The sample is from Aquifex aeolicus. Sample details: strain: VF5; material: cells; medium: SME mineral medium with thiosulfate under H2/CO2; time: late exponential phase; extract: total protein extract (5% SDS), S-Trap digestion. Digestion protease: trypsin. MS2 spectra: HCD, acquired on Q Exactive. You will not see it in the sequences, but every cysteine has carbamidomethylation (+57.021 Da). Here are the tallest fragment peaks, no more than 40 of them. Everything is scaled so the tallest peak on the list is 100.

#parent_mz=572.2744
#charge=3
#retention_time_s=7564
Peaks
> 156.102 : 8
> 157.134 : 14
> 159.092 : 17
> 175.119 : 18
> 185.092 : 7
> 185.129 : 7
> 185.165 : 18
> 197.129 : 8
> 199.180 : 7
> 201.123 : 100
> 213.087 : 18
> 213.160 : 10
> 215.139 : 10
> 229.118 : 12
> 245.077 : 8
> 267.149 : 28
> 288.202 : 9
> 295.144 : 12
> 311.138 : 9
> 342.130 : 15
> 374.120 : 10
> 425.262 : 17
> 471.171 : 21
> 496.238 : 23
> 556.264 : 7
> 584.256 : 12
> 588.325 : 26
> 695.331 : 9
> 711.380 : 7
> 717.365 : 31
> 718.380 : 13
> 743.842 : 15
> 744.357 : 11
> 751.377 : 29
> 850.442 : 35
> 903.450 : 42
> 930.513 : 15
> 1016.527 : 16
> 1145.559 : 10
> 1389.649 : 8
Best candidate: DIPDEELWEYHIR (prob. 99%)
PTMs: none | Formula: C78H111N19O25 | Calculated mass: 1713.7999 Da | Precursor error: +0.9 ppm | Bonds covered: 10 of 12 | Source protein: Glycogen phosphorylase (glgP, O66932) | Residues: 427-439 | Order taken from the database: D1-I2, D4-E5
Ion assignments:
y1 +R 175.119
y2 +I 288.202
y3 +H 425.262
y4 +Y 588.325
y5 +E 717.365
y6 +W 903.450
y7 +L 1016.527
y8 +E 1145.559
y10 +DE 1389.649
y10++ 695.331
y11++ +P 743.842
y11+++ 496.238
b2 +DI 229.118
a2 201.123
int PD-CO 185.092
int PD 213.087
int DE 245.077
int PDE 342.130
int DEE 374.120
int PDEE 471.171
int PDEEL 584.256
Imm-W 159.092